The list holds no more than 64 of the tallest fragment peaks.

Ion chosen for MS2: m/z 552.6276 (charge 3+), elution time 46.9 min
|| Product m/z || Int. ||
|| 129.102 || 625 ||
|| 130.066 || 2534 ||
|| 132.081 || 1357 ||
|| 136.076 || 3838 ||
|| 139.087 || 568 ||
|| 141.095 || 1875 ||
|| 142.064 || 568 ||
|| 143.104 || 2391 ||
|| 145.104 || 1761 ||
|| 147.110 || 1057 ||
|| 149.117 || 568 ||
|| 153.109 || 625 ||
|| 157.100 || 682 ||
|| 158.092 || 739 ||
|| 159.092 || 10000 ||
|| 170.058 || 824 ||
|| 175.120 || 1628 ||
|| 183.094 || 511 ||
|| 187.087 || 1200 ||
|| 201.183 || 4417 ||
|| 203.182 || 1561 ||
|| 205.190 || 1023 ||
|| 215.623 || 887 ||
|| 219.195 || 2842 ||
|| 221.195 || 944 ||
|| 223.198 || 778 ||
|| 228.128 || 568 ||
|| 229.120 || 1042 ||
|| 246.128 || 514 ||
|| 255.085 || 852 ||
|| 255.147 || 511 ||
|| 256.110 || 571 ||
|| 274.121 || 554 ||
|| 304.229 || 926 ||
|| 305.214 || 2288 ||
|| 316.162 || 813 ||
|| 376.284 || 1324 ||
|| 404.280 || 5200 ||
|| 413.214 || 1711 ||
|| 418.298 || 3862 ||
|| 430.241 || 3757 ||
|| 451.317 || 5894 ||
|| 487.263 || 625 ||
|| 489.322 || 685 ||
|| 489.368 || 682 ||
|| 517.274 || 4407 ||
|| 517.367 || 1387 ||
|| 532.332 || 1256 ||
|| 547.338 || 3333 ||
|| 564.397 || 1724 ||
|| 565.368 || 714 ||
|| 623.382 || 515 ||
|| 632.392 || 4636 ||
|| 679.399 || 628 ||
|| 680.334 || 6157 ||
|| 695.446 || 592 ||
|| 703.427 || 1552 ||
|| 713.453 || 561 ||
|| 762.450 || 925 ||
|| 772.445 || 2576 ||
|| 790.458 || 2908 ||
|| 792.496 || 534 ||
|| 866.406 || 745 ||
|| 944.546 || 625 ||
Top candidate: (+304.21)-VLDASWYSPGTR (99%)
Modified residues: an iTRAQ 8-plex tag on the N-terminus
Monoisotopic mass: 1654.8622 Da
Precursor mass error: -0.7 ppm
Matched intensity: 51%
Bonds covered: 9 of 11
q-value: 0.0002
From protein: Thiosulfate sulfurtransferase (TST, Q16762)
Location: 31-42
Order not shown by the fragments: P9-T11
Assigned peaks:
175.120 y1 +R
430.241 y4 +PGT
215.623 y4(2+)
517.274 y5 +S
680.334 y6 +Y
866.406 y7 +W
404.280 b1 +(+304.21)-V
517.367 b2 +L
632.392 b3 +D
703.427 b4 +A
790.458 b5 +S
158.092 y1-17
316.162 y3-17
413.214 y4-17
772.445 b5-18
376.284 a1
489.368 a2
256.110 int. SW-18
274.121 int. SW
136.076 immonium Y
159.092 immonium W
305.214 tag ion

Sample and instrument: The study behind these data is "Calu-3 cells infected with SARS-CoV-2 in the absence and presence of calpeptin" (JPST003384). Sample: Homo sapiens. Recorded for this sample: strain: Calu-3; material: cells. The peptides result from digestion with trypsin. Instrument | TripleTOF 5600.